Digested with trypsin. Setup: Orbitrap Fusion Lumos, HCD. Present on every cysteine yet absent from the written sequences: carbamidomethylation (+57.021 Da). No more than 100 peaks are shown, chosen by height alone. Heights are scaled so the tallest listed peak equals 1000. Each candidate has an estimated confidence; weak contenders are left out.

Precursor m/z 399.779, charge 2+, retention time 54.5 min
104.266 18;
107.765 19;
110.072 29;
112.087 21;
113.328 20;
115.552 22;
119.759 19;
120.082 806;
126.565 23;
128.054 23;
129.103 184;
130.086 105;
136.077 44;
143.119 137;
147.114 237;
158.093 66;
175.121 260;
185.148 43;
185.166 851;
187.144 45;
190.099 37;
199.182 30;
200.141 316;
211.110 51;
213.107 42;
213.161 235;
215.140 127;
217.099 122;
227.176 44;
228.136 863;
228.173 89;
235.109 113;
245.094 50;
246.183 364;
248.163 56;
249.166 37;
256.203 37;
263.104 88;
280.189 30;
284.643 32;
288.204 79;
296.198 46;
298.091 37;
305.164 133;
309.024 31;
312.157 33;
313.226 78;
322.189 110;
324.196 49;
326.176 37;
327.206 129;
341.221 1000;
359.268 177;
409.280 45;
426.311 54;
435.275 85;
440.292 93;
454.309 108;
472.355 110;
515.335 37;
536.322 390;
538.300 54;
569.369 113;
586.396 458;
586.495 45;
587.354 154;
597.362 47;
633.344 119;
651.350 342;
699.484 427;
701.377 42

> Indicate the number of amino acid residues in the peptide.
7 residues long.

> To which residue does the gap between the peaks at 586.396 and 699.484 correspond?
Difference 113.088, in line with leucine or isoleucine (L/I) (residue mass 113.084).

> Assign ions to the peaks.
y1 +K = 147.11, y2 +V = 246.18, y3 +I = 359.27, y4 +L = 472.36, y5 +N = 586.40, y6 +L = 699.48, b2 +VL = 213.16, b3 +N = 327.21, b4 +L = 440.29, y1-H2O = 129.10, y1-NH3 = 130.09, y2-H2O = 228.17, y5-NH3 = 569.37, a2 = 185.17, LNL internal = 341.22, LNLI internal = 454.31

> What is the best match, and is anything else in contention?
VLNLIVK
Conf.: secure, 99%